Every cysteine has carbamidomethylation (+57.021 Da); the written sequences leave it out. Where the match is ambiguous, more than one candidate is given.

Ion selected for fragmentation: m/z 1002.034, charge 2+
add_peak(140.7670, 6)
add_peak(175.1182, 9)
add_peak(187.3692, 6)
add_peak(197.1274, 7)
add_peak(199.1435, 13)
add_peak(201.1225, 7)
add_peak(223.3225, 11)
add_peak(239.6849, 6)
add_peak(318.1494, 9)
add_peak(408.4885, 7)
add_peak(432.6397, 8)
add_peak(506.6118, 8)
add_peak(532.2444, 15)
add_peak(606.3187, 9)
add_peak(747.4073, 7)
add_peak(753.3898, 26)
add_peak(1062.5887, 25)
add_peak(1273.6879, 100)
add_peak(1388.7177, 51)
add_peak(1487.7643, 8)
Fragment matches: 175.1182 -> y1; 606.3187 -> y6; 753.3898 -> y7; 1062.5887 -> y10; 1273.6879 -> y12; 1388.7177 -> y13; 1487.7643 -> y14; 199.1435 -> b2; 201.1225 -> internal-IS; 318.1494 -> internal-IGM[Oxidation]
Peptide matches: {"VVIGM[Oxidation]VDPNPIVFSSGISR": 0.90}
Mods: oxidation on M5; Explained intensity: 76%; Bonds covered: 8 of 18; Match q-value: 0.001; Neutral mass: 2002.053 Da; Order not fixed by the main ion series: I3-M5, P8-N9, P10-V12, S14-S18

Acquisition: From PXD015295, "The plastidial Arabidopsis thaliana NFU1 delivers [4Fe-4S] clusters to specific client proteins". The sample material stems from Arabidopsis thaliana. Proteolysis: trypsin. The peptides were measured on Q Exactive. Note that fragments of known charge are reported as if singly charged.